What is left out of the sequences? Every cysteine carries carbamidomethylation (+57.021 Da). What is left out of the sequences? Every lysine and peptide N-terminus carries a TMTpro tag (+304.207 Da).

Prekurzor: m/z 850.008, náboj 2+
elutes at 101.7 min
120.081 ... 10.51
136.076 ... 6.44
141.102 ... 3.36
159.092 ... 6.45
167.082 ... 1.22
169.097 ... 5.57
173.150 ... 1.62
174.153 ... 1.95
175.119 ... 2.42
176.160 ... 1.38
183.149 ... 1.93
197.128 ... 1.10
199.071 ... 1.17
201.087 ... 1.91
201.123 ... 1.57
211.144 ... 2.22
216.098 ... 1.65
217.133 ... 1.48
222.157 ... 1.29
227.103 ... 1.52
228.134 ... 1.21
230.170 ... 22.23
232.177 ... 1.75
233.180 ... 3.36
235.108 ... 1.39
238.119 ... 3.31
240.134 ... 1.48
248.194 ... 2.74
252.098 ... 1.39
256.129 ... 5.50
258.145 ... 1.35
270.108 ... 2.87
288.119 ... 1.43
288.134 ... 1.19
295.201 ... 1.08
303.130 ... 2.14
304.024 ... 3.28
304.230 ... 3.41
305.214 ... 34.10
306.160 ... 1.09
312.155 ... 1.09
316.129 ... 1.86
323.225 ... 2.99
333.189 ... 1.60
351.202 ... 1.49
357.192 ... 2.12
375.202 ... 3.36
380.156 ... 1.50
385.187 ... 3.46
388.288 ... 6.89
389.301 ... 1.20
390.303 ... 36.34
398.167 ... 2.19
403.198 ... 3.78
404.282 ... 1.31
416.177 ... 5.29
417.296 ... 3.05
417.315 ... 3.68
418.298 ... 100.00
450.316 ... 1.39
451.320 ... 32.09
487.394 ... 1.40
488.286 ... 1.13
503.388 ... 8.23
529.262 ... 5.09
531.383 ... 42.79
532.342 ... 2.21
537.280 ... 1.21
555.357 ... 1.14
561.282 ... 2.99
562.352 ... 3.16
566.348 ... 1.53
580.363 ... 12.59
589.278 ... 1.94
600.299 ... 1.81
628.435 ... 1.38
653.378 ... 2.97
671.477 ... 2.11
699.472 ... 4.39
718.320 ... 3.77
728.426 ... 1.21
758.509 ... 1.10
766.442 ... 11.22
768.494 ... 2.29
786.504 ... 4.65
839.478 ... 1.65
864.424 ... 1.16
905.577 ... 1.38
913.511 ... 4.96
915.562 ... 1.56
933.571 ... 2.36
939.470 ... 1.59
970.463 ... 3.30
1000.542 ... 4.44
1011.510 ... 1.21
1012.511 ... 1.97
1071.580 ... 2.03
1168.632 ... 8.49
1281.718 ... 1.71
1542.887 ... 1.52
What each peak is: {"451.32": "y1 +K", "580.36": "y2 +E", "766.44": "y3 +W", "913.51": "y4 +F", "1000.54": "y5 +S", "1071.58": "y6 +A", "1168.63": "y7 +P", "1281.72": "y8 +L", "418.30": "b1 +L", "531.38": "b2 +L", "628.44": "b3 +P", "699.47": "b4 +A", "786.50": "b5 +S", "933.57": "b6 +F", "562.35": "y2-18", "768.49": "b5-18", "915.56": "b6-18", "390.30": "a1", "503.39": "a2", "671.48": "a4", "758.51": "a5", "905.58": "a6", "141.10": "internal PA-28", "169.10": "internal PA", "183.15": "internal LP-28", "211.14": "internal LP", "235.11": "internal SF", "238.12": "internal PAS-18", "256.13": "internal PAS", "288.13": "internal WE-28", "316.13": "internal WE", "403.20": "internal PASF", "589.28": "internal PASFW", "718.32": "internal PASFWE", "120.08": "imm. F", "159.09": "imm. W", "305.21": "intact tag"}
Interpretation: LLPASFWEK
Est. probability: 99%
Modifications: only the fixed ones | Elemental formula: C70[13C]14H129N13[15N]4O19 | Monoisotopic mass: 1698.0002 Da | Explained intensity: 71% | Cleavages seen: 8 of 8 | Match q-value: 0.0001 | Observed mass: 1698.001 Da

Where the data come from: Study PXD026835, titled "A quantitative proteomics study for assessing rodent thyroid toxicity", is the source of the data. The sample material stems from Rattus norvegicus. Experimental condition: strain: Wistar (RjHan:WI), male; material: liver; fraction: 2. The proteins underwent trypsin digestion. These are HCD spectra acquired on Q Exactive HF.